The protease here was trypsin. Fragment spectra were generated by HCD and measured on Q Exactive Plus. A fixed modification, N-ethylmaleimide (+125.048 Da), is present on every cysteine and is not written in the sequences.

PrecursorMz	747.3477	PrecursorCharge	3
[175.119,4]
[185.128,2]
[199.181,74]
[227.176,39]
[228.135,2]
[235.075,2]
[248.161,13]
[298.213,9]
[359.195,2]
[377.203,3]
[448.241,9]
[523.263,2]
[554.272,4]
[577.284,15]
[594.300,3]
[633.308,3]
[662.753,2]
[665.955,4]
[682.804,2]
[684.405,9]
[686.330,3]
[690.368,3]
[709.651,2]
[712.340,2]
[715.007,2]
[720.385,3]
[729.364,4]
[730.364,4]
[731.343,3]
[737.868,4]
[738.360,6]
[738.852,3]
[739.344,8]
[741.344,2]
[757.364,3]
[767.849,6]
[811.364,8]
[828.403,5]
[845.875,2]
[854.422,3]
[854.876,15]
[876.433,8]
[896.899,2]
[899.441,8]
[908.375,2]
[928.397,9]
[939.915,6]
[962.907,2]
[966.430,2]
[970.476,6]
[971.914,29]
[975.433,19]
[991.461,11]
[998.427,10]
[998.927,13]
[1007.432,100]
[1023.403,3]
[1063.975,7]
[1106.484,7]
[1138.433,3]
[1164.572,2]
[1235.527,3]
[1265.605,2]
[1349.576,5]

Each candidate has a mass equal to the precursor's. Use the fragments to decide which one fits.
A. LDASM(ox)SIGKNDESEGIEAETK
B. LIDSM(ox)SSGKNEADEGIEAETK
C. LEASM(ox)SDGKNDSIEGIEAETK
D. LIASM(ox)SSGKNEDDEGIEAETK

Option D. Count the b and y ions that match: 9 for A, 12 for B, 9 for C and 22 for D.

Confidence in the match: 99%
Peak annotations: 185.128 [int. IA] | 199.181 [a(2)] | 227.176 [b(2)] | 235.075 [int. SM(ox)] | 248.161 [y(2)] | 298.213 [b(3)] | 359.195 [y(3)-H2O] | 377.203 [y(3)] | 448.241 [y(4)] | 577.284 [y(5)] | 682.804 [b(13)++] | 690.368 [y(6)] | 709.651 [y(20)+++] | 730.364 [y(7)-NH3] | 739.344 [y(13)++] | 741.344 [precursor-H2O+++] | 767.849 [y(14)++] | 811.364 [y(15)++] | 845.875 [y(16)-H2O++] | 854.876 [y(16)++] | 876.433 [y(8)] | 896.899 [b(17)++] | 928.397 [y(17)++] | 939.915 [y(18)-CH4SO++] | 962.907 [y(18)-H2O++] | 971.914 [y(18)++] | 975.433 [y(19)-CH4SO++] | 991.461 [y(9)] | 998.427 [y(19)-H2O++] | 998.927 [y(19)-NH3++] | 1007.432 [y(19)++] | 1063.975 [y(20)++] | 1106.484 [y(10)] | 1235.527 [y(11)] | 1349.576 [y(12)]